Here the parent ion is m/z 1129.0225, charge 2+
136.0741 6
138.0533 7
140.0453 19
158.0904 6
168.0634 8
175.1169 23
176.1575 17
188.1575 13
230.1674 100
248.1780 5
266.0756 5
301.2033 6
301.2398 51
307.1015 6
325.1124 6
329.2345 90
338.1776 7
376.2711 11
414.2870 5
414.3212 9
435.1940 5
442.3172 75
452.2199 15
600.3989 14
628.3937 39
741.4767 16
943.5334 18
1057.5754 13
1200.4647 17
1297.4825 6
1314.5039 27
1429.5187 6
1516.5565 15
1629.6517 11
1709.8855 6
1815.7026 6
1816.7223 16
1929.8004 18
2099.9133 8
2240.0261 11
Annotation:
y1: 175.1169
y2: 338.1776
y3: 452.2199
y9: 1200.4647
y10: 1314.5039
y11: 1429.5187
y12: 1516.5565
y13: 1629.6517
b1: 329.2345
b2: 442.3172
b3: 628.3937
b4: 741.4767
b6: 943.5334
b7: 1057.5754
y1-17: 158.0904
y3-17: 435.1940
y10-17: 1297.4825
a1: 301.2398
a2: 414.3212
a3: 600.3989
imm Y: 136.0741
intact tag: 230.1674
Putative IDs:
- [TMT6plex]-VLWLSDNPC[Carbamidomethyl]C[Carbamidomethyl]TTENYR	0.99
Monoisotopic mass: 2256.0506 Da; Cleavages seen: 10 of 15; Source protein: Uncharacterized protein (NEMVEDRAFT_v1g236584, A7RRY6); Protein positions: 92-107; Precursor neutral mass: 2256.030 Da

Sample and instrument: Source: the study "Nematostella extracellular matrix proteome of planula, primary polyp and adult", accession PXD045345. Source species: Nematostella vectensis. Experimental condition: material: decellularized mesoglea (extracellular matrix). Proteolysis: trypsin. Data were collected on Q Exactive.